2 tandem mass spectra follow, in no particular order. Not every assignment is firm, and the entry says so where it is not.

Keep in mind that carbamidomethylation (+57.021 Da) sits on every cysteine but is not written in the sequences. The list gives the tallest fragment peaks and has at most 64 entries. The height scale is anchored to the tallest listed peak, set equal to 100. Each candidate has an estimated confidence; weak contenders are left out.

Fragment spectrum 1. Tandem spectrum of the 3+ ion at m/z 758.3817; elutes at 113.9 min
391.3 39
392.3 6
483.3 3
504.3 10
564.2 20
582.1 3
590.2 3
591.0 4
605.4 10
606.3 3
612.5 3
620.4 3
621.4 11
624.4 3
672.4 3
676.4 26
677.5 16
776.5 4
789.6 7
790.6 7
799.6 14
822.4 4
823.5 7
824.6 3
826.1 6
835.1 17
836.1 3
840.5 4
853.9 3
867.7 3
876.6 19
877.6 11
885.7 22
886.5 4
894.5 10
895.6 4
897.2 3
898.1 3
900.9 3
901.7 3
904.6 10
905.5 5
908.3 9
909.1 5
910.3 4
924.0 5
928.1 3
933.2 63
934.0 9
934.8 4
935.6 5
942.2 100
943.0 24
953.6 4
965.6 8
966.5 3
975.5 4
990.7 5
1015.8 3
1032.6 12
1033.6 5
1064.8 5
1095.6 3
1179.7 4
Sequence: SPM[Oxidation]HIQLAAEM[Oxidation]GADIATIPFK [medium, 70%]; alternatively SPM[Oxidation]HIQIAAEM[Oxidation]GADIATIPFK [very low, 25%]
Fragment assignments for the leading candidate: 391.3 y3 | 392.3 y3 iso1 | 483.3 b9(2+) | 504.3 y4 | 564.2 b5-H2O | 605.4 y5 | 606.3 y5 iso1 | 621.4 b11(2+) | 676.4 y6 | 789.6 y7 | 799.6 b15(2+) | 823.5 b7 | 824.6 b7 iso1 | 835.1 b16(2+) | 876.6 b17-H2O(2+) | 885.7 b17(2+) | 894.5 b8 | 895.6 b8 iso1 | 904.6 y8 | 905.5 y8 iso1 | 933.2 b18-H2O(2+) | 942.2 b18(2+) | 965.6 b9 | 966.5 b9 iso1 | 975.5 y9 | 990.7 b19(2+) | 1032.6 y10 | 1033.6 y10 iso1 | 1179.7 y11

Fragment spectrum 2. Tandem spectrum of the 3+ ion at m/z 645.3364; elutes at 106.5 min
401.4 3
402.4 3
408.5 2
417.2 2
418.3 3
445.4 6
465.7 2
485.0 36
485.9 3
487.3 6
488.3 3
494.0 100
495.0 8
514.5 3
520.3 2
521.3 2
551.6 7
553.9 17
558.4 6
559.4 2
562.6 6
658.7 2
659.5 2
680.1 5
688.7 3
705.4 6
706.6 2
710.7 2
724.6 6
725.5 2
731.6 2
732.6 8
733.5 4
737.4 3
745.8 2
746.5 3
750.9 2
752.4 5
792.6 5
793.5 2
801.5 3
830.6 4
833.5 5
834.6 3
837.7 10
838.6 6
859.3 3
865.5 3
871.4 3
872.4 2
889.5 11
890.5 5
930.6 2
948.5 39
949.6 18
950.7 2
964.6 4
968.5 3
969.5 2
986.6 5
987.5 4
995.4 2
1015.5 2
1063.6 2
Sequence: KYDIVITDPPSFAPNEK [low, 50%]; alternatively KYDLVITDPPSFAPNEK [low, 50%]
Fragment assignments for the leading candidate: 485.0 y9-H2O(2+) | 487.3 y4 | 494.0 y9(2+) | 520.3 b4 | 558.4 y5 | 559.4 y5 iso1 | 705.4 y6 | 706.6 y6 iso1 | 732.6 b6 | 733.5 b6 iso1 | 833.5 b7 | 834.6 b7 iso1 | 889.5 y8 | 890.5 y8 iso1 | 930.6 b8-H2O | 948.5 b8 | 949.6 b8 iso1 | 986.6 y9 | 987.5 y9 iso1

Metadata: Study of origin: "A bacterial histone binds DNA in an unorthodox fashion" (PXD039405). The study tests whether the histone-fold protein Bd0055 is an abundant chromatin component in the predatory bacterium Bdellovibrio bacteriovorus. Label-free proteomics was done on whole cell extracts of attack-phase cells and on sucrose-gradient fractions (soluble top fraction versus nucleoid fraction) to measure protein abundance and nucleoid enrichment. This deposit holds whole cell extract runs and top-fraction runs, each in duplicate. Sample conditions: organism: Bdellovibrio bacteriovorus; material: cells; extract: sucrose gradient top fraction (soluble cytosolic proteins); method: LTQ Orbitrap Velos, CID, 120 min stepped gradient. The proteins were cleaved with trypsin. Precursors were fragmented using CID. Low-resolution MS/MS; allow 0.5 m/z on fragment masses.